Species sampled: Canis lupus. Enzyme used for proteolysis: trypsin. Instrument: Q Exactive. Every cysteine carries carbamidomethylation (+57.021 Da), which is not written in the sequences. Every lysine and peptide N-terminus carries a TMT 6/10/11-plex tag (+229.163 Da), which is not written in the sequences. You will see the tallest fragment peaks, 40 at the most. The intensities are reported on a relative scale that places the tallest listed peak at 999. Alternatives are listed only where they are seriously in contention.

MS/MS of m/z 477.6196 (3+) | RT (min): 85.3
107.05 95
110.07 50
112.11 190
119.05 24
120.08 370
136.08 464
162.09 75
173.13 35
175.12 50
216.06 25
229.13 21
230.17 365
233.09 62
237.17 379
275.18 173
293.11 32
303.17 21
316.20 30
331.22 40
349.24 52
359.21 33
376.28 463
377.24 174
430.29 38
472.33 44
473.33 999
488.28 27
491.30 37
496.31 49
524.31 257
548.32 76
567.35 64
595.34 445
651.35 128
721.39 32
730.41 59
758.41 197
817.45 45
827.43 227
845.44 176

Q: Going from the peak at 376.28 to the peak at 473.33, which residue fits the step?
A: The interval measures 97.05 and matches proline (P), residue mass 97.05.

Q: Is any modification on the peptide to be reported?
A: No, none to report.

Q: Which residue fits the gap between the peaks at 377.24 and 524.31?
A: Observed 147.07, residue mass 147.07, matched to phenylalanine (F).

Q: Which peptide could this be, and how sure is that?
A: FFAYSLPK
Probability correct: 99%

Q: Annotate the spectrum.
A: imm(F) = 120.08, imm(Y) = 136.08, intact tag = 230.17, y2^2+ = 237.17, a1 = 349.24, y1 = 376.28, b1 = 377.24, y2 = 473.33, a2 = 496.31, b2 = 524.31, a3 = 567.35, b3 = 595.34, a4 = 730.41, b4 = 758.41, a5 = 817.45, b5-18 = 827.43, b5 = 845.44

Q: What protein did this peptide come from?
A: Histidine-rich glycoprotein (FETUB, A0A8C0NY37), residues 663 to 670; it is shared, with other genes numbering 2.